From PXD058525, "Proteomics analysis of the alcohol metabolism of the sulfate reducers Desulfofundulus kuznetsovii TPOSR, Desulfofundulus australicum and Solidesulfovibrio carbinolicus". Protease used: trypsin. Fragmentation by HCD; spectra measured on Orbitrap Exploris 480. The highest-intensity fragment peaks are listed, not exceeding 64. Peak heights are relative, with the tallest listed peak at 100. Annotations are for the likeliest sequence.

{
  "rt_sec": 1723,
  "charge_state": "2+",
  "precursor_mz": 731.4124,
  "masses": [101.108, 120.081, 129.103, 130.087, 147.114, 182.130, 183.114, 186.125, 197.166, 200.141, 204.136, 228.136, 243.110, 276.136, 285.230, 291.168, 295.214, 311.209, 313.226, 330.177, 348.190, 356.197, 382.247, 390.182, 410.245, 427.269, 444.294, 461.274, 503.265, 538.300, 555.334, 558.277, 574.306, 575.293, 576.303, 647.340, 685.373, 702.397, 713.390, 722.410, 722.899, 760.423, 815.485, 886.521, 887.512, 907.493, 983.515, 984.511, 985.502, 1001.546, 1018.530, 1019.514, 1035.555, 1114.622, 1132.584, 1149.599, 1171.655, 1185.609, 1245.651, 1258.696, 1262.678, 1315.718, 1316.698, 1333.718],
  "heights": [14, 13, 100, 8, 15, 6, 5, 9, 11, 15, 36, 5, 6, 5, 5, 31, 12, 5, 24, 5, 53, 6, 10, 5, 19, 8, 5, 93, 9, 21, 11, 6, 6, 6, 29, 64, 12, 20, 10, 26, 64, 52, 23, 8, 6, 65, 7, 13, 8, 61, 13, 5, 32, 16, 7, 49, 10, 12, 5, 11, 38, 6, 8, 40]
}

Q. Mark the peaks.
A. y1+ +K = 147.114; y2+ +G = 204.136; y3+ +S = 291.168; y4+ +G = 348.190; y5+ +L = 461.274; y6+ +D = 576.303; y7+ +A = 647.340; y8+ +I = 760.423; y9+ +F = 907.493; y10+ +Q = 1035.555; y11+ +N = 1149.599; y12+ +L = 1262.678; y13+ +A = 1333.718; b2+ +KA = 200.141; b3+ +L = 313.226; b4+ +N = 427.269; b5+ +Q = 555.334; b6+ +F = 702.397; b7+ +I = 815.485; b8+ +A = 886.521; b9+ +D = 1001.546; b11+ +LG = 1171.655; b12+ +S = 1258.696; b13+ +G = 1315.718; y1-H2O+ = 129.103; y1-NH3+ = 130.087; y2-H2O+ = 186.125; y4-H2O+ = 330.177; y10-NH3+ = 1018.530; y12-NH3+ = 1245.651; y13-NH3+ = 1316.698; b2-H2O+ = 182.130; b2-NH3+ = 183.114; b3-H2O+ = 295.214; b4-NH3+ = 410.245; b5-NH3+ = 538.300; b6-NH3+ = 685.373; a1+ = 101.108; a3+ = 285.230; precursor-H2O++ = 722.410; precursor-NH3++ = 722.899; int. LN = 228.136; int. NQ = 243.110; int. QF = 276.136; int. LNQ = 356.197; int. NQF = 390.182; int. LNQF = 503.265; imm F = 120.081

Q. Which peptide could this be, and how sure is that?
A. KALNQFIADLGSGK
Match confidence: 0.99

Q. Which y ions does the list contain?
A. y1, y2, y3, y4, y5, y6, y7, y8, y9, y10, y11, y12 and y13.

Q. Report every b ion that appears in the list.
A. b2, b3, b4, b5, b6, b7, b8, b9, b11, b12 and b13.

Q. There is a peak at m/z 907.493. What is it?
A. The annotation at m/z 907.493 is y9+, which stands for the last 9 residues (FIADLGSGK), charge 1+.

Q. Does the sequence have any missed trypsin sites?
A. Cleavage was missed after K1, for a total of 1.